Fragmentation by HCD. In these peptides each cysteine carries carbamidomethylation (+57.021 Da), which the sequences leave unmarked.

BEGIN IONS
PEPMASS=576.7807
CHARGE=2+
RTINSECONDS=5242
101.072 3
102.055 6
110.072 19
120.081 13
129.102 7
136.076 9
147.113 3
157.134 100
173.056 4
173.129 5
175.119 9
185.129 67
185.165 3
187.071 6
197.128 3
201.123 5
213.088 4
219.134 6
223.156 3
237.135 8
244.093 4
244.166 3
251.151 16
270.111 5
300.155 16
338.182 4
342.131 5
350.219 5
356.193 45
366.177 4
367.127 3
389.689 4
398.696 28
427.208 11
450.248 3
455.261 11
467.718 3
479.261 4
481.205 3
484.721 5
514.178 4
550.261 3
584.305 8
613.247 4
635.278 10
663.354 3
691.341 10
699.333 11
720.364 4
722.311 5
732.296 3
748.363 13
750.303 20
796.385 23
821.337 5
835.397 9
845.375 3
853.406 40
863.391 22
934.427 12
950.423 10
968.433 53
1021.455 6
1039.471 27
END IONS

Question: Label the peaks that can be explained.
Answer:
102.055,E immonium
110.072,H immonium
157.134,a2
173.056,int DG
185.129,b2
187.071,int AD
201.123,y2-18
213.088,int PD
219.134,y2
223.156,int HL-28
237.135,int VH
244.093,int ADG
251.151,int HL
270.111,int DGP
300.155,b3
338.182,y3-18
342.131,int PDE
350.219,int VHL
356.193,y3
366.177,int EVH
389.689,y7-18^2
398.696,y7^2
427.208,y8^2
455.261,y4
467.718,b9^2
479.261,int EVHL
481.205,int DEVH
484.721,y9^2
584.305,y5
691.341,int PDEVHL
699.333,y6
796.385,y7
835.397,y8-18
853.406,y8
934.427,b9
950.423,y9-18
968.433,y9
1021.455,y10-18
1039.471,y10

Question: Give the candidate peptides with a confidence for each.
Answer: LADGPDEVHLS (0.99)

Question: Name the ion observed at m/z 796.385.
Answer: The peak at m/z 796.385 is y7: the last 7 residues (PDEVHLS), charge 1+.

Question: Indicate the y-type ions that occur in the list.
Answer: y2, y3, y4, y5, y6, y7, y8, y9 and y10.

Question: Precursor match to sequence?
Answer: The m/z should be 576.7802 in theory, so the error is +0.8 ppm.